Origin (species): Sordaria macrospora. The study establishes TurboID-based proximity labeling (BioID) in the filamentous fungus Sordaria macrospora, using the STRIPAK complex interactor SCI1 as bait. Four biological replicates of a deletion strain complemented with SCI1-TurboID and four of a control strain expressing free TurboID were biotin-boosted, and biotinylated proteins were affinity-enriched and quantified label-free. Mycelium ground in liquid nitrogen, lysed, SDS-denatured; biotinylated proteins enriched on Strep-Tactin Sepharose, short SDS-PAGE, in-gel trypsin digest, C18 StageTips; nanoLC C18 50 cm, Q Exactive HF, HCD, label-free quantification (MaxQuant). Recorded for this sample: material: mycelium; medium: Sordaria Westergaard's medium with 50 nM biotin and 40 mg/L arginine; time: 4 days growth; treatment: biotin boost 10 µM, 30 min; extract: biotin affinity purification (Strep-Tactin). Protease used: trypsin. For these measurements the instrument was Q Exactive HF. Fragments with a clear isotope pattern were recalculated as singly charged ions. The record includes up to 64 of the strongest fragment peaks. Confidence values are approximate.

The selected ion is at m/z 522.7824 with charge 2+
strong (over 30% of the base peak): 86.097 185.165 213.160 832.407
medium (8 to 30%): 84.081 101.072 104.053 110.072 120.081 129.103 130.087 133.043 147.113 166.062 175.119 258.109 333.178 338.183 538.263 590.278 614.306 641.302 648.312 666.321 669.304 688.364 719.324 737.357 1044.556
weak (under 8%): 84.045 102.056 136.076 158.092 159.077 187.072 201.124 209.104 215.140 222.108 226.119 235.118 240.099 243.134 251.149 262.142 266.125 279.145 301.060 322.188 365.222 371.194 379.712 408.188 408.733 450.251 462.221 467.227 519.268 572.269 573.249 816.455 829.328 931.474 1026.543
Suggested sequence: LVLEQEADK
Estimated confidence: confident, 99%
Modified residues: none
Elemental formula: C45H77N11O17
Precursor mass error: +0.3 ppm
Explained intensity: 59%
Backbone bonds with an ion: 8 of 8
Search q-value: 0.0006
Protein: Uncharacterized protein (SMACR_00137, A0A8S8ZMI0)
Residues: 349-357
Organism: Sordaria macrospora
Observed mass: 1043.550 Da
Peak identities: 185.165 = a2, 86.097 = imm. L/I, 832.407 = y7, 213.160 = b2, 129.103 = y1-H2O, 719.324 = y6, 147.113 = y1, 84.081 = imm. K-NH3, 590.278 = y5, 333.178 = y3, 1044.556 = prec, 258.109 = int. EQ, 130.087 = y1-NH3, 101.072 = imm. Q, 462.221 = y4, 931.474 = y8, 215.140 = int. LE-CO, 243.134 = int. LE, 371.194 = int. LEQ, 102.056 = imm. E, 573.249 = y5-NH3, 240.099 = int. EQ-H2O, 84.045 = imm. E-H2O, 187.072 = int. AD, 262.142 = y2, 159.077 = int. AD-CO, 572.269 = y5-H2O